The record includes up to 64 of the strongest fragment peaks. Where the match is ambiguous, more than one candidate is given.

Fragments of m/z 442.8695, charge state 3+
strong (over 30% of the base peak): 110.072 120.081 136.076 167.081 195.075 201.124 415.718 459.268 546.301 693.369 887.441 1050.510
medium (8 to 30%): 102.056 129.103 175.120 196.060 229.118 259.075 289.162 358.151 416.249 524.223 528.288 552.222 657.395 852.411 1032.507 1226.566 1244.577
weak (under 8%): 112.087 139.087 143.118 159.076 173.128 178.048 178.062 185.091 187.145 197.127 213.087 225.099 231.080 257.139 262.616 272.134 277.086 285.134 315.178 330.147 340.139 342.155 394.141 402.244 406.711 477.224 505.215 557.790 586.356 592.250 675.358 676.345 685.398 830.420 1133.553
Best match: EM(ox)YGHFSGINR
Assignment confidence: 0.99
Lower-ranked matches: -
Elemental formula: C57H83N17O18S | Calculated monoisotopic mass: 1325.5823 Da | Precursor mass error: +3.3 ppm | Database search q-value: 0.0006 | Residues whose order the peaks leave open: E1-M2
Annotation: {"693.369": "y6+", "546.301": "y5+", "1050.510": "y9+", "120.081": "imm(F)", "887.441": "y8+", "110.072": "imm(H)", "459.268": "y4+", "415.718": "y7++", "136.076": "imm(Y)", "259.075": "b2-H2O+", "358.151": "int YGH", "175.120": "y1+", "1032.507": "y9-H2O+", "289.162": "y2+", "102.056": "a1+", "528.288": "y5-H2O+", "342.155": "int GHF", "285.134": "int HF", "257.139": "int HF-CO", "675.358": "y6-H2O+", "402.244": "y3+", "272.134": "y2-NH3+", "1133.553": "y10-CH4SO+", "112.087": "imm(R-NH3)", "213.087": "b2-CH4SO+", "830.420": "y7+", "406.711": "y7-H2O++", "277.086": "b2+", "676.345": "y6-NH3+"}

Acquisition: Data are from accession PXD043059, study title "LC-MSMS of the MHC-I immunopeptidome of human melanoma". Sampled organism(s): Homo sapiens. Sample details: extract: MHC class I immunoprecipitated peptides. The experiment did not involve protease digestion of the sample. MS instrument: orbitrap.